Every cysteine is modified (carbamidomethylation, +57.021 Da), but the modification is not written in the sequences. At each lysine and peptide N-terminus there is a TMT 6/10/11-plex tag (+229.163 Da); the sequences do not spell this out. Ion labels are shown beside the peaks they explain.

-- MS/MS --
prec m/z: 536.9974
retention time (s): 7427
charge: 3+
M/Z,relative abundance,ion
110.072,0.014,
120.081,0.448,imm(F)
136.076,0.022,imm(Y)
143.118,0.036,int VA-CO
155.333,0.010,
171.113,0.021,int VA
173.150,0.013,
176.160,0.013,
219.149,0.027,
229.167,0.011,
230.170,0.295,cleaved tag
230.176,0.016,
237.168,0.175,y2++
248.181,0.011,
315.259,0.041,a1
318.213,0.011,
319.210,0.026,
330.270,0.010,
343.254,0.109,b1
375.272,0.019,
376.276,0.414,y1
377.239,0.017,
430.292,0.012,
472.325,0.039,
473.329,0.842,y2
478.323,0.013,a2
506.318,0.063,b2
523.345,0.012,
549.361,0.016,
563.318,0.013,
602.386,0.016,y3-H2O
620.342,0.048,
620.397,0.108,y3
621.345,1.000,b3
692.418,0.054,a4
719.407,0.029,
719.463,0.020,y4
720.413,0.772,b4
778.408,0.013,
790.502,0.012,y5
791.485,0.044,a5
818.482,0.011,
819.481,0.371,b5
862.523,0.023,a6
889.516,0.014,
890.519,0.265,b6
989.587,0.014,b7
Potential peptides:
- LYDVVAVFPK 99%
Modifications: only the fixed ones; Molecular formula: C73[13C]8H127N13[15N]2O18; Mass error: +0.7 ppm; Backbone bonds with an ion: 9 of 9; From protein: Ribonuclease P protein subunit p30 (RPP30, P78346); Residues: 99-108; Species: Homo sapiens; Neutral mass: 1607.970 Da; Stretches of unproven order: none

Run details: organism=Homo sapiens. Experimental condition: run type: fraction series; material: cells; fraction: 7. The digest was prepared with trypsin. MS instrument: Q Exactive HF | fragmentation: HCD.